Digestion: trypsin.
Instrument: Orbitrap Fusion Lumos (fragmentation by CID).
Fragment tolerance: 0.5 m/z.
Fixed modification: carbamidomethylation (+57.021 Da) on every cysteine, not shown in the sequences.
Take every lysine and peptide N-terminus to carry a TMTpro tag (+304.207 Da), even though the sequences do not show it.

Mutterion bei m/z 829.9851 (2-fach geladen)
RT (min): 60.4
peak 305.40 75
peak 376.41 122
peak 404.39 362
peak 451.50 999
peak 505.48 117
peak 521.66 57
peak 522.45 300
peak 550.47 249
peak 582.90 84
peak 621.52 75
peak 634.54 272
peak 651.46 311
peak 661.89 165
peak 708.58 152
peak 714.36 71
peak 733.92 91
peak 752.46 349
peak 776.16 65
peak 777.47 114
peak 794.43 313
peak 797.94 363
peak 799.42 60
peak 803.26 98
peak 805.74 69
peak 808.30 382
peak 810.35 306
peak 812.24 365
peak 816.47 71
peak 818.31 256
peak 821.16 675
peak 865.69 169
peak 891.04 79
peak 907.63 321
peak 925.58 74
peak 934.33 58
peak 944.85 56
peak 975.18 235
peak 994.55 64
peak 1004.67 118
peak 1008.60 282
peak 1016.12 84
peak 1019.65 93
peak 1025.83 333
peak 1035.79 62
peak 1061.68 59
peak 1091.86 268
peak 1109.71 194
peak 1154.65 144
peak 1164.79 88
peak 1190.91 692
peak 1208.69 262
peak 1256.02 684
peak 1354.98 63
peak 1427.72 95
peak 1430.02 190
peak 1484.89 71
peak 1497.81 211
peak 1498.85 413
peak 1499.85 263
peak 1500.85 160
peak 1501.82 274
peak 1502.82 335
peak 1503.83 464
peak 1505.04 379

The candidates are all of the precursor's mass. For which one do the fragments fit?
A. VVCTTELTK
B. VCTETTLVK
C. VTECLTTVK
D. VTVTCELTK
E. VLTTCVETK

Answer: C
The b and y ions that match come to 7 for A, 9 for B, 17 for C, 9 for D and 5 for E.

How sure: firm
What each peak is: 451.50 = y1, 550.47 = y2, 651.46 = y3, 752.46 = y4, 865.69 = y5, 1025.83 = y6, 1154.65 = y7, 1256.02 = y8, 404.39 = b1, 505.48 = b2, 634.54 = b3, 794.43 = b4, 907.63 = b5, 1008.60 = b6, 1109.71 = b7, 1208.69 = b8, 1091.86 = b7-H2O, 376.41 = a1, 821.16 = parent-H2O++